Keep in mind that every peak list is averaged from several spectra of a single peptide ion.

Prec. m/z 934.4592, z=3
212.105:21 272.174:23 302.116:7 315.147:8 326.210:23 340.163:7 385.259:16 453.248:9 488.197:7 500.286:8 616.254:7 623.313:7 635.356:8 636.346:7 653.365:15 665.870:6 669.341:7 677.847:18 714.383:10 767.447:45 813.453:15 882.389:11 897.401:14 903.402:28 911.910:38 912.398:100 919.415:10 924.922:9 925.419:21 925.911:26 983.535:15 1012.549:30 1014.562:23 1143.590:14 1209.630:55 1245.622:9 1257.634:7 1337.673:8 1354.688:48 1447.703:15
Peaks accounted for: 272.174 [y2] | 385.259 [y3] | 500.286 [y4] | 767.447 [y7] | 1012.549 [y10] | 1143.590 [y11] | 1257.634 [y12] | 1354.688 [y13] | 677.847 [y13^2+] | 714.383 [b7] | 813.453 [b8] | 1245.622 [b12] | 623.313 [b12^2+] | 1447.703 [b14] | 653.365 [y6-17] | 1337.673 [y13-17] | 669.341 [y13-17^2+]
Leading candidate: VGDSKVQVVMSDMAPNMSGTPAVDIPR
Confidence: 0.90
Formula: C117H197N33O40S3
Cleavages seen: 11 of 26
Source protein: Ribosomal RNA large subunit methyltransferase E (rlmE, P0C0R7)
Residues: 113-139

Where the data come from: Sample origin: Escherichia coli. How were the ions fragmented? By HCD.